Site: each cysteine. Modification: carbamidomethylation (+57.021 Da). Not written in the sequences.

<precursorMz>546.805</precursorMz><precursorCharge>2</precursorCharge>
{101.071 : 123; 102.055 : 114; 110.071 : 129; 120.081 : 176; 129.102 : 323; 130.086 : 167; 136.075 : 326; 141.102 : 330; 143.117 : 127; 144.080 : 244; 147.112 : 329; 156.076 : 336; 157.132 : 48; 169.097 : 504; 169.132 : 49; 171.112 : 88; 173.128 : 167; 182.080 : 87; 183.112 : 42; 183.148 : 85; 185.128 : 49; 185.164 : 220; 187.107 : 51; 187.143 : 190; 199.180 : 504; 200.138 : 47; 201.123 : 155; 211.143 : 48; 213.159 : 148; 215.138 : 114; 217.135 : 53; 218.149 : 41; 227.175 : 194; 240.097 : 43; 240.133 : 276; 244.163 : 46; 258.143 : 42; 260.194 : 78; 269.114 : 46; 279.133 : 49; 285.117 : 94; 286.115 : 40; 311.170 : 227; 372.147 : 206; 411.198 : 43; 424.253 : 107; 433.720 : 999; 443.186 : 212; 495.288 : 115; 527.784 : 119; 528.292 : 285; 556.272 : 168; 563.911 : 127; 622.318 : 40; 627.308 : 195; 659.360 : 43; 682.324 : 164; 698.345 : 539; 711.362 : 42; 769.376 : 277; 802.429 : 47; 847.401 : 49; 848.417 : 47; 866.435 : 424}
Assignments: [(156.076, "y1"), (285.117, "y2"), (372.147, "y3"), (443.186, "y4"), (556.272, "y5"), (627.308, "y6"), (698.345, "y7"), (769.376, "y8"), (866.435, "y9"), (433.720, "y9^2"), (227.175, "b2"), (848.417, "y9-H2O"), (199.180, "a2"), (141.102, "internal-PA-CO"), (157.132, "internal-AL-CO"), (169.097, "internal-PA"), (183.148, "internal-LP-CO"), (185.128, "internal-AL"), (211.143, "internal-LP"), (240.133, "internal-PAA"), (311.170, "internal-PAAA"), (424.253, "internal-PAAAL"), (495.288, "internal-PAAALA"), (102.055, "E immonium"), (110.071, "H immonium")]
Candidate: ILPAAALASEH
Match probability: 0.99
Other possibilities: none in contention
PTMs: none; Elemental formula: C49H81N13O15; Matched intensity: 58%; Protein: E3 ubiquitin-protein ligase RBBP6 (RBBP6, Q7Z6E9); Position in protein: 436-446; Species: Homo sapiens; Residues the ladder does not order: none

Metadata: Species of origin: Homo sapiens. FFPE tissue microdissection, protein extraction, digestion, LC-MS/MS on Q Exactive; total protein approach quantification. Sample conditions: material: colorectal tissue, microdissected cells (FFPE); clinical group: normal mucosa. Peptides were fragmented with HCD.